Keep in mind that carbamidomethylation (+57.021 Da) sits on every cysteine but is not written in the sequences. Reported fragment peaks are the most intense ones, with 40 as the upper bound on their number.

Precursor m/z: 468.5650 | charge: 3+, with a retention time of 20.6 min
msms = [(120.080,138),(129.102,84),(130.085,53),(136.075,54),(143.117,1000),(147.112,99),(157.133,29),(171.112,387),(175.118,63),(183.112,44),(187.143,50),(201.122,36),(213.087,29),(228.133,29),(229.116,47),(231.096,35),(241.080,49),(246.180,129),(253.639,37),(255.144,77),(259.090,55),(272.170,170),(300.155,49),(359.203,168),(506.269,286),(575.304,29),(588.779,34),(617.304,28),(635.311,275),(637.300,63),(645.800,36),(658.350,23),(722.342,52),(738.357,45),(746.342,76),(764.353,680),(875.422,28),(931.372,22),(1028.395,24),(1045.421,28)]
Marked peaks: 246.180 (y2); 147.112 (y1); 129.102 (y1-H2O); 136.075 (Imm-Y); 130.085 (y1-NH3); 738.357 (y6); 645.800 (y11²⁺); 588.779 (y10²⁺); 575.304 (y5); 228.133 (b2); 875.422 (y7)
Likeliest peptide: LNTEAHYVDDVK
Confidence: highly likely
PTMs: none; Calculated monoisotopic mass: 1402.6729 Da; Precursor error: +0.2 ppm; Bond coverage: 7 of 11; Taxon: Caenorhabditis elegans; Order not fixed by the main ion series: T3-A5, V8-D10

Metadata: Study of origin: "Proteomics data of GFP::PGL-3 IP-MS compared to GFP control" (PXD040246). Sample species: Caenorhabditis elegans. Recorded for this sample: material: embryos; treatment: heat stress (26 °C); extract: GFP-Trap immunoprecipitation. Proteolysis was carried out with trypsin. Fragmentation was carried out by HCD, with Orbitrap Exploris 480 as the instrument.